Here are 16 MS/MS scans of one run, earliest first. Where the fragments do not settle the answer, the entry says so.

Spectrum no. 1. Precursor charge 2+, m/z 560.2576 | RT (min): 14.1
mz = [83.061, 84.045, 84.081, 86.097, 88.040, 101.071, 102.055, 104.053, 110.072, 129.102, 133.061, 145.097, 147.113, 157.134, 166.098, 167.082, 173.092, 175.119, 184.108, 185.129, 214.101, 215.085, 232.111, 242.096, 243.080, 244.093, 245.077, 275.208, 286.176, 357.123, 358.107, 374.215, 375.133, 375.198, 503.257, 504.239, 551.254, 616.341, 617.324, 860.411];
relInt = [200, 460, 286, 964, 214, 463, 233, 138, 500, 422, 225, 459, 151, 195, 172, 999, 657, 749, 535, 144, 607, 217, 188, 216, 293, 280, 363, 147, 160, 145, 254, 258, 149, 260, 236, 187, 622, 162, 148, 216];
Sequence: QMDQLEAQ[+0.9840]R
Est. probability: 50%
Next best: QMDQ[+0.9840]LEAQR (confidence 45%)
The peaks do not settle the modification site.
Interpreted peaks (top candidate): {"immonium E-H2O": 84.045, "immonium L/I": 86.097, "immonium D": 88.040, "a1": 101.071, "immonium E": 102.055, "immonium M": 104.053, "y1": 175.119, "a2": 232.111, "b2-H2O": 242.096, "b2-NH3": 243.080, "b3-H2O": 357.123, "b3-NH3": 358.107, "b3": 375.133, "y3": 375.198, "y4": 504.239, "prec-H2O^2": 551.254, "y5": 617.324, "y7": 860.411}

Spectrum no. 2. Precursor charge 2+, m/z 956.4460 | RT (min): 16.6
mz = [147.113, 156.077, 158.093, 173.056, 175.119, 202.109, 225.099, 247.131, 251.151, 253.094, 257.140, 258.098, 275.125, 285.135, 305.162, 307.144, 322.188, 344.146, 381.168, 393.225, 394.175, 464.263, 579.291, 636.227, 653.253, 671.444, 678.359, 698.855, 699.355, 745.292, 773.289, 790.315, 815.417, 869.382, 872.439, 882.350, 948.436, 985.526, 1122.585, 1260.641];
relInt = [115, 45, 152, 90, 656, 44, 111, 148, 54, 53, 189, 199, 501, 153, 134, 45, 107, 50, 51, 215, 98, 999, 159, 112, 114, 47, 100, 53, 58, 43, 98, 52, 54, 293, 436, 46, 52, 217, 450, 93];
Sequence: [+43.0058]-ELDDHHHLGHVDAAFR
Est. probability: 90%
Modified residues: carbamylation on the N-terminus
Interpreted peaks: {"y1-NH3": 158.093, "b1": 173.056, "y1": 175.119, "internal-DH-CO": 225.099, "internal-HH-CO": 247.131, "internal-HL": 251.151, "internal-DH": 253.094, "internal-HH": 275.125, "y2-NH3": 305.162, "y2": 322.188, "internal-LDD": 344.146, "y3": 393.225, "y4": 464.263, "y5": 579.291, "b5": 653.253, "y6": 678.359, "y12^2": 698.855, "y12^2 iso1": 699.355, "b6": 790.315, "y7": 815.417, "y8": 872.439, "y9": 985.526, "y10": 1122.585}

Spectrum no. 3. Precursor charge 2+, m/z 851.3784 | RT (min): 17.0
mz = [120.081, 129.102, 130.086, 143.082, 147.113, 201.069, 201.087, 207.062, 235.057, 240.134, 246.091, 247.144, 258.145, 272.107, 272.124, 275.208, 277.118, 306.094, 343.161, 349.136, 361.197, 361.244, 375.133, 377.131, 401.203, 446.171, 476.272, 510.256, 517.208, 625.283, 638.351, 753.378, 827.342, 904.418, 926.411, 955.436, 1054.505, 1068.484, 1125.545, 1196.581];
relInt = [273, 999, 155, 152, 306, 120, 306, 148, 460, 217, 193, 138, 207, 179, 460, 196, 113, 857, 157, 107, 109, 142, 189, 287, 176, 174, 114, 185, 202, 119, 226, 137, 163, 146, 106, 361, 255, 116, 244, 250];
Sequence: none found

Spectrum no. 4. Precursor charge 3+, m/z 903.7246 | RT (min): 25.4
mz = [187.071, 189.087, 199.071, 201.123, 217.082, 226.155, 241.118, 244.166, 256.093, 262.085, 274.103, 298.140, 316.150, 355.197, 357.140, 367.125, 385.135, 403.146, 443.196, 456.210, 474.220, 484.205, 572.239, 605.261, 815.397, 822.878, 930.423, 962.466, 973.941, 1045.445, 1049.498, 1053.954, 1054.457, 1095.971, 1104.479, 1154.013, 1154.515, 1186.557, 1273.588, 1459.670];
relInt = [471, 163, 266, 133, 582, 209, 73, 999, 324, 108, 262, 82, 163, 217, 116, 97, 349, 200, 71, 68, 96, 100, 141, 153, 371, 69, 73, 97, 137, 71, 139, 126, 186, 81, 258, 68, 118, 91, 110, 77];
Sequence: ESEVTC[+57.0215]STNGQWSHSFPIC[+57.0215]EEPK
Est. probability: 45%
Next best: ESVETC[+57.0215]STNGQWSHSFPIC[+57.0215]EEPK (confidence 10%)
The order of two neighbouring residues is in doubt.
Interpreted peaks (top candidate): {"a2": 189.087, "b2-H2O": 199.071, "b2": 217.082, "y2-H2O": 226.155, "y2": 244.166, "internal-SEV-H2O": 298.140, "internal-SEV": 316.150, "y3-H2O": 355.197, "y13^2": 822.878, "b19^2": 1104.479}

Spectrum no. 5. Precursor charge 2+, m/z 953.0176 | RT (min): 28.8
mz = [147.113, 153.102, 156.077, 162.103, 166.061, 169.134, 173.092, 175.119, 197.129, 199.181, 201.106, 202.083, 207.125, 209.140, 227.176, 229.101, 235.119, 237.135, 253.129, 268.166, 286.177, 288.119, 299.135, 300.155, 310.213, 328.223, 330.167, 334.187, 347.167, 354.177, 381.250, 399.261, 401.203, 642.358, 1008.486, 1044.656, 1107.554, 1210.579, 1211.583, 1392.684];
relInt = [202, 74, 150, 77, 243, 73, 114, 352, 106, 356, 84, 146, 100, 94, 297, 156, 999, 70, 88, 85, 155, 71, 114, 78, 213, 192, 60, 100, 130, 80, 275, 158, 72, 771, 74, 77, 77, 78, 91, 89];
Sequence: LITAIGEVVNHDPVVGDR isolated at M+1
Est. probability: 99%
Modified residues: none
Interpreted peaks: {"internal-PV-CO": 169.134, "internal-TA": 173.092, "y1": 175.119, "internal-PV": 197.129, "a2": 199.181, "b2": 227.176, "internal-ITA-H2O": 268.166, "internal-ITA": 286.177, "internal-IGE": 300.155, "b3-H2O": 310.213, "b3": 328.223, "y3": 347.167, "b4-H2O": 381.250, "b4": 399.261, "y6": 642.358, "y9": 1008.486, "y10": 1107.554, "y13": 1392.684}

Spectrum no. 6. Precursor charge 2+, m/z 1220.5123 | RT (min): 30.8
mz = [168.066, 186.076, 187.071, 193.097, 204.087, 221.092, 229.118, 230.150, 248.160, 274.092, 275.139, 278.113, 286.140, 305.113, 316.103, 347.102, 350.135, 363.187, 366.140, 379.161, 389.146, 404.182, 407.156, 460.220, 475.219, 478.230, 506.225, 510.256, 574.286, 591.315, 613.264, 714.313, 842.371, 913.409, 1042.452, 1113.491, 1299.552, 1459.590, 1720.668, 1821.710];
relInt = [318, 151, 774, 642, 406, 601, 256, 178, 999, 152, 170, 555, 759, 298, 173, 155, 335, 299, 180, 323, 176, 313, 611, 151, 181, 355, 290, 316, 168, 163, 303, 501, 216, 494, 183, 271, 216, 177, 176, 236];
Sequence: YGEVLTTC[+57.0215]C[+57.0215]GEAEAQTC[+57.0215]FDTK
Est. probability: 85%
Modified residues: carbamidomethylation on C8, carbamidomethylation on C9 and carbamidomethylation on C17
Interpreted peaks: {"a2": 193.097, "b2": 221.092, "y2-H2O": 230.150, "y2": 248.160, "internal-GEV": 286.140, "internal-C[+57.0215]GE": 347.102, "b3": 350.135, "y3": 363.187, "y4": 510.256, "y11": 1299.552}

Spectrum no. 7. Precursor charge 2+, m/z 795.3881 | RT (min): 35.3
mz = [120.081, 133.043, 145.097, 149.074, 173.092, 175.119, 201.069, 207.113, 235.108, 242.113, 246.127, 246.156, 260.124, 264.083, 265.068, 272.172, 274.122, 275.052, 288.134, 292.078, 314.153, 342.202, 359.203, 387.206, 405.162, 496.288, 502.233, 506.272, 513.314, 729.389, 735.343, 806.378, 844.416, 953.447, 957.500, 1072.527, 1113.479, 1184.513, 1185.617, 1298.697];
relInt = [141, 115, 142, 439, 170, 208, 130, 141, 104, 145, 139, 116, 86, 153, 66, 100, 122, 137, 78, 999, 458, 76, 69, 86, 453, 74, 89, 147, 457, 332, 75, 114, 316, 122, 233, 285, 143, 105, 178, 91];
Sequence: MC[+57.0215]LLDIDSEPAVAR
Est. probability: 99%
Modified residues: carbamidomethylation on C2
Interpreted peaks: {"immonium C(cam)": 133.043, "y1": 175.119, "internal-C[+57.0215]L-CO": 246.127, "y2": 246.156, "a2": 264.083, "internal-C[+57.0215]L": 274.122, "b2": 292.078, "internal-LLD": 342.202, "internal-C[+57.0215]LL": 387.206, "b3": 405.162, "y5-NH3": 496.288, "internal-C[+57.0215]LLD": 502.233, "y5": 513.314, "y7": 729.389, "y8": 844.416, "y9": 957.500, "y10": 1072.527, "y11": 1185.617, "y12": 1298.697}

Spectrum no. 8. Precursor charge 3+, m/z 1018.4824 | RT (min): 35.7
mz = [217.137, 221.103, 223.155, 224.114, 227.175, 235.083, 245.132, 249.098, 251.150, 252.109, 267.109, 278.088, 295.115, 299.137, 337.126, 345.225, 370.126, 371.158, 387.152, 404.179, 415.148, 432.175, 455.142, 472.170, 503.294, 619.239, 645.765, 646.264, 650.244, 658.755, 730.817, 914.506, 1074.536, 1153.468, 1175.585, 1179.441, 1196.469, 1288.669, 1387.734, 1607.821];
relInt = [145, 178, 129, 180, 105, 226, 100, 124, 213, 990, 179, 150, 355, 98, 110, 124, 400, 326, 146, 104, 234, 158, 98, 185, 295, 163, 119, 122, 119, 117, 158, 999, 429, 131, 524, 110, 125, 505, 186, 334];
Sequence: [+43.0058]-HNHGFMWNEHLGYVLTC[+57.0215]PSNLGTGLR
Est. probability: 35%
Interpreted peaks: {"internal-HL-CO": 223.155, "internal-NH-CO": 224.114, "internal-EH-H2O": 249.098, "internal-HL": 251.150, "internal-NH": 252.109, "internal-EH": 267.109, "b2-NH3": 278.088, "b2": 295.115, "internal-PSN": 299.137, "y3": 345.225, "a3": 404.179, "b3-NH3": 415.148, "b3": 432.175, "b4-NH3": 472.170, "y5": 503.294, "b5-NH3": 619.239, "b10-NH3^2": 658.755, "y9": 914.506, "y10": 1074.536, "y11": 1175.585, "b9-NH3": 1179.441, "b9": 1196.469, "y12": 1288.669, "y13": 1387.734, "y15": 1607.821}

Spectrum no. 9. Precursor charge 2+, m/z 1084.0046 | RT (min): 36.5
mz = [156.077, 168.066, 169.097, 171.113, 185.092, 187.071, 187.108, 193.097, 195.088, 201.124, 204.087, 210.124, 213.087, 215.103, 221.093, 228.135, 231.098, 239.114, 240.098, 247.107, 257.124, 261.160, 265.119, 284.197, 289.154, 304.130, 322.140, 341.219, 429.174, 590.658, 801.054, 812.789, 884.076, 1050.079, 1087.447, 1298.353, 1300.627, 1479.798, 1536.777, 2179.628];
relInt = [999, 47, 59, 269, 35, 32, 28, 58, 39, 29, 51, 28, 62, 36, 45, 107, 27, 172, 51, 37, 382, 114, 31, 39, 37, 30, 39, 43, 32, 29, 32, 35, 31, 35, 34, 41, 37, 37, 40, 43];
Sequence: GILGYTEQQVVSSDFNGDTH
Est. probability: 65%
Interpreted peaks: {"y1": 156.077, "internal-VS-H2O": 169.097, "b2": 171.113, "internal-VS": 187.108, "internal-GY-CO": 193.097, "internal-TE-H2O": 213.087, "internal-GY": 221.093, "internal-QV": 228.135, "internal-TE": 231.098, "y2-H2O": 239.114, "internal-YT-H2O": 247.107, "y2": 257.124, "internal-YT": 265.119, "b3": 284.197, "internal-GYT-H2O": 304.130, "internal-GYT": 322.140, "b4": 341.219, "y4": 429.174}

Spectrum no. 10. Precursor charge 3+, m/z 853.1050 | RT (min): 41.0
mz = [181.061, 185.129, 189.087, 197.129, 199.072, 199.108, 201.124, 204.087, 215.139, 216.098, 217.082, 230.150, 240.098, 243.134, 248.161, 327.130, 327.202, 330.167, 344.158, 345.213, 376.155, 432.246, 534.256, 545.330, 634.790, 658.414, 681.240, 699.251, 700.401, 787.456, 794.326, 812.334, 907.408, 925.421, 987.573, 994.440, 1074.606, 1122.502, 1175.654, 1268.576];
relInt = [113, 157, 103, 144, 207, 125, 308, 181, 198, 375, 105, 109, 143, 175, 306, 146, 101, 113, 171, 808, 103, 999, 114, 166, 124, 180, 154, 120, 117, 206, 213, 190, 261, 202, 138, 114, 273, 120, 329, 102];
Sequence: ESANC[+57.0215]HILSQQLTSSLELLSPTK isolated at M+1
Est. probability: 99%
Modified residues: carbamidomethylation on C5
Interpreted peaks: {"a2": 189.087, "internal-LT-H2O": 197.129, "b2-H2O": 199.072, "internal-PT": 199.108, "internal-LS": 201.124, "internal-LT": 215.139, "internal-SQ": 216.098, "b2": 217.082, "y2-H2O": 230.150, "internal-LE": 243.134, "y2": 248.161, "y3-H2O": 327.202, "internal-SLE": 330.167, "internal-SQQ": 344.158, "y3": 345.213, "y4": 432.246, "y5": 545.330, "b11^2": 634.790, "y6": 658.414, "b6-H2O": 681.240, "b6": 699.251, "y7": 787.456, "b7-H2O": 794.326, "b7": 812.334, "b8-H2O": 907.408, "b8": 925.421, "y9": 987.573, "b9-H2O": 994.440, "y10": 1074.606, "b10-H2O": 1122.502, "y11": 1175.654, "b11": 1268.576}

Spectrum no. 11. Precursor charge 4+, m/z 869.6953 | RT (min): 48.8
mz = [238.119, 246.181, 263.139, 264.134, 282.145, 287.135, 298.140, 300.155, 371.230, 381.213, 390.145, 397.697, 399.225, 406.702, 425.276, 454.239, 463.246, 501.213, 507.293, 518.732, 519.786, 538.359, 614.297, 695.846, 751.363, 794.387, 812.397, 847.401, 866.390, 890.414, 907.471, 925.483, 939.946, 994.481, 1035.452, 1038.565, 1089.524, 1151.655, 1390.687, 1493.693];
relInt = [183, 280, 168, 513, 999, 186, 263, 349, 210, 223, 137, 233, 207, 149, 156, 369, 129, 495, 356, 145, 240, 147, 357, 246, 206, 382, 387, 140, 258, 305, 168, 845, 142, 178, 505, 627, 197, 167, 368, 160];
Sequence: IPGMSQPTILLFPTTVSAQCPAEVKDEDNFVK
Est. probability: 90%
Modified residues: none
Interpreted peaks: {"y2": 246.181, "internal-PTT-H2O": 282.145, "internal-SAQ": 287.135, "internal-PAE": 298.140, "internal-PTT": 300.155, "internal-SAQC": 390.145, "internal-PTTV": 399.225, "internal-PTIL": 425.276, "internal-PGMSQ": 501.213, "y4": 507.293, "internal-PTILL": 538.359, "b6": 614.297, "y12^2": 695.846, "y6": 751.363, "b8-H2O": 794.387, "b8": 812.397, "y7": 866.390, "y16^2": 890.414, "b9-H2O": 907.471, "b9": 925.483, "y17^2": 939.946, "y8": 994.481, "b10": 1038.565, "y20^2": 1089.524, "b11": 1151.655, "y12": 1390.687, "y13": 1493.693}

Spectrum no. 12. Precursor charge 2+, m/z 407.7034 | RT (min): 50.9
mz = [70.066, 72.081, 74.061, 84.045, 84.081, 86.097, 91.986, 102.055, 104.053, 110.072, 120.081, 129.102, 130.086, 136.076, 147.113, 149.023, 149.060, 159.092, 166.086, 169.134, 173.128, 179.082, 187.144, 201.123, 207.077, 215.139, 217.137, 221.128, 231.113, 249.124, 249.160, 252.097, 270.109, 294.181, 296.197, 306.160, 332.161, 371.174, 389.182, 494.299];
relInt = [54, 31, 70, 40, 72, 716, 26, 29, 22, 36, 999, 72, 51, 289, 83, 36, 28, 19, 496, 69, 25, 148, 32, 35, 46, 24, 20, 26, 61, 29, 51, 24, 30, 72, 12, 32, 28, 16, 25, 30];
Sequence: no confident match

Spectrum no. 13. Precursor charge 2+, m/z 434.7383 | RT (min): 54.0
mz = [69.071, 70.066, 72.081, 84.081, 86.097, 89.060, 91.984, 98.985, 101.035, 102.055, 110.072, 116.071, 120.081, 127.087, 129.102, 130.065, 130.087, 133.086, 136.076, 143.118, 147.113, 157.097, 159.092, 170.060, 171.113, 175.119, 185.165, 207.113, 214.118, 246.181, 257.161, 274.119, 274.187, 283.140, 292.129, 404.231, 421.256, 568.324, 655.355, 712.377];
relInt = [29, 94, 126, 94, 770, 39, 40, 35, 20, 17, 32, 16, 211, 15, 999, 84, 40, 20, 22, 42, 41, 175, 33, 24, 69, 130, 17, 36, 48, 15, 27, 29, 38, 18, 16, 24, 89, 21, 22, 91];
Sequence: [+43.0058]-IGSFFVR
Est. probability: 90%
Modified residues: carbamylation on the N-terminus
Interpreted peaks: {"immonium V": 72.081, "immonium L/I": 86.097, "immonium F": 120.081, "a1": 129.102, "b1": 157.097, "y1": 175.119, "b2": 214.118, "y2-NH3": 257.161, "internal-GSF-H2O": 274.119, "y2": 274.187, "b3-H2O": 283.140, "internal-GSF": 292.129, "y3-NH3": 404.231, "y3": 421.256, "y4": 568.324, "y5": 655.355, "y6": 712.377}

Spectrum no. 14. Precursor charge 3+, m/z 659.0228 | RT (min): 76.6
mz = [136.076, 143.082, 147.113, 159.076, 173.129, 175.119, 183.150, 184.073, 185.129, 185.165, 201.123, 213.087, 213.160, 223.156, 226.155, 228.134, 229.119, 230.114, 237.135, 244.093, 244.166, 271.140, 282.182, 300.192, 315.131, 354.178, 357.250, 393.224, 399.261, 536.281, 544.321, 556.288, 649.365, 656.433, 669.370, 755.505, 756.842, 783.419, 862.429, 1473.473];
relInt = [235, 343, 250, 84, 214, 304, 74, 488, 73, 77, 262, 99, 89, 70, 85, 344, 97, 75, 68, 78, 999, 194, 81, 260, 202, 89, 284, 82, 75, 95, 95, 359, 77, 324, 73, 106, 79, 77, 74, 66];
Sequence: [+43.0058]-VQTSIDEM[+15.9949]TGVVSIVLPK
Est. probability: 40%
Interpreted peaks: {"b1": 143.082, "y1": 147.113, "y2-H2O": 226.155, "y2": 244.166, "b2": 271.140, "internal-VSI-H2O": 282.182, "internal-VSI": 300.192, "b3-H2O": 354.178, "y3": 357.250, "internal-VVSI": 399.261, "y6": 656.433, "y7": 755.505}

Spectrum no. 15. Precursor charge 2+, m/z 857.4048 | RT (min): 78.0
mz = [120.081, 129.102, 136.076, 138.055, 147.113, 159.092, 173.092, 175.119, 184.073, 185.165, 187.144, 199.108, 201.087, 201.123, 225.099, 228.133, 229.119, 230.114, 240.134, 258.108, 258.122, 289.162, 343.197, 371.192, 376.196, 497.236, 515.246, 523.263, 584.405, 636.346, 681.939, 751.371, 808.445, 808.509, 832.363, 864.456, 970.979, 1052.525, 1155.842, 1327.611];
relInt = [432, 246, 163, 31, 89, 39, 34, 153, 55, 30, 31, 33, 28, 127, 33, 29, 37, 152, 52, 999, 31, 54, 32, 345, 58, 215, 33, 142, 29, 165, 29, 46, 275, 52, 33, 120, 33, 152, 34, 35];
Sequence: [+43.0058]-DVLSGM[+15.9949]GMLDIFSNR
Est. probability: 85%
Modified residues: carbamylation on the N-terminus and oxidation on M6
Interpreted peaks: {"immonium F": 120.081, "y1": 175.119, "internal-LS": 201.123, "internal-LD": 229.119, "a2": 230.114, "b2": 258.108, "y2": 289.162, "a3": 343.197, "b3": 371.192, "y3": 376.196, "b5-H2O": 497.236, "b5": 515.246, "y4": 523.263, "y5": 636.346, "y6": 751.371, "y7": 864.456, "y9": 1052.525}

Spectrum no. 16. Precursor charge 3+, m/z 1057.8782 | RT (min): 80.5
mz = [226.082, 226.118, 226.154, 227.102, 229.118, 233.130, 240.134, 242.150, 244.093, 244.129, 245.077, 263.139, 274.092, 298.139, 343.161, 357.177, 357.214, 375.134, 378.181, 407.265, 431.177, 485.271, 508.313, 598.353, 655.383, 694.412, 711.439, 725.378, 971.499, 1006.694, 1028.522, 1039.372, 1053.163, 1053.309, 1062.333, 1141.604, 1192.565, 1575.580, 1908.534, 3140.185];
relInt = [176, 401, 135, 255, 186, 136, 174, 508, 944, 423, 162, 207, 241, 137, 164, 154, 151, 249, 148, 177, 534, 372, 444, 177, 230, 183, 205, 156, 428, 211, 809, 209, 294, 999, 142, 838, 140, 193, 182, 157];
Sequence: DKIQLINNM[+15.9949]LDQVNEMIIGGGMAFTFLK isolated at M+2
Est. probability: 55%
Next best: DKIQLINNMLDQVNEM[+15.9949]IIGGGMAFTFLK isolated at M+2 (confidence 25%)
The peaks do not settle the modification site.
Interpreted peaks (top candidate): {"b2-H2O": 226.118, "b2-NH3": 227.102, "internal-LD": 229.118, "internal-IQ": 242.150, "internal-DQ": 244.093, "b2": 244.129, "internal-DQV": 343.161, "internal-LDQ": 357.177, "b3": 357.214, "internal-NEM": 375.134, "y3": 407.265, "b4": 485.271, "y4": 508.313, "b5": 598.353, "y5": 655.383, "b6-NH3": 694.412, "b6": 711.439, "y9": 971.499, "y10": 1028.522, "y11": 1141.604}

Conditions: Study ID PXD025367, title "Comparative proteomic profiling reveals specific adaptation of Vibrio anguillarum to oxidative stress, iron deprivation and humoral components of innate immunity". Recorded for this sample: organism: Vibrio anguillarum. The protein sample was treated with trypsin for digestion. How were the spectra acquired? On Q Exactive, using HCD.